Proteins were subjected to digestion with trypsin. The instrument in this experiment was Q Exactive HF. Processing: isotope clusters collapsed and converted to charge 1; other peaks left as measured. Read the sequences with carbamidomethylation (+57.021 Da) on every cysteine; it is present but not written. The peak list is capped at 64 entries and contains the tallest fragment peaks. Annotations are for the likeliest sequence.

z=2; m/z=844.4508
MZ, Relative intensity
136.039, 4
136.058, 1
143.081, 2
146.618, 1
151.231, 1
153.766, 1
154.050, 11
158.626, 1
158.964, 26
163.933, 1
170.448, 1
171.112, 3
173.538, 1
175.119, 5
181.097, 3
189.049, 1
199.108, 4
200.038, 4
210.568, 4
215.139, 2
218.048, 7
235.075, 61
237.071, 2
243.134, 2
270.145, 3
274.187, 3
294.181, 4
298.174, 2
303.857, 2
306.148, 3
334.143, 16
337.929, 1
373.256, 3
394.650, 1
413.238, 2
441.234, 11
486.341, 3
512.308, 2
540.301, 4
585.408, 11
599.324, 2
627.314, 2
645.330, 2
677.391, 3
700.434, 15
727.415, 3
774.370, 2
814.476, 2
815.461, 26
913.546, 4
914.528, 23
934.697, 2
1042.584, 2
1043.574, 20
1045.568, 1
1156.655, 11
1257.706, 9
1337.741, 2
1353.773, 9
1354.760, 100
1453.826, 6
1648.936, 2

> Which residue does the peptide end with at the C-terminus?
Arginine, R.

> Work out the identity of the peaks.
175.119 -> y1; 274.187 -> y2; 373.256 -> y3; 486.341 -> y4; 585.408 -> y5; 700.434 -> y6; 815.461 -> y7; 914.528 -> y8; 1043.574 -> y9; 1156.655 -> y10; 1257.706 -> y11; 1354.760 -> y12; 1453.826 -> y13; 727.415 -> y13^2; 235.075 -> b2; 334.143 -> b3; 645.330 -> b6; 774.370 -> b7; 1337.741 -> y12-17; 270.145 -> b3-64; 627.314 -> b6-18; 306.148 -> a3; 171.112 -> PT-28 internal; 181.097 -> PT-18 internal; 199.108 -> PT internal; 215.139 -> TL internal; 243.134 -> LE internal; 298.174 -> VPT internal; 441.234 -> PTLE internal; 540.301 -> PTLEV internal

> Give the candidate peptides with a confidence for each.
SM[Oxidation]VPTLEVN[Deamidated]DVLVVR [very high, 99%]

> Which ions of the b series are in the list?
b2, b3, b6 and b7.

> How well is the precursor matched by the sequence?
The calculated m/z is 844.4504, so the error is +0.5 ppm.

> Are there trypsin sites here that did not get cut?
None present.

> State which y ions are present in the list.
y1, y2, y3, y4, y5, y6, y7, y8, y9, y10, y11, y12 and y13.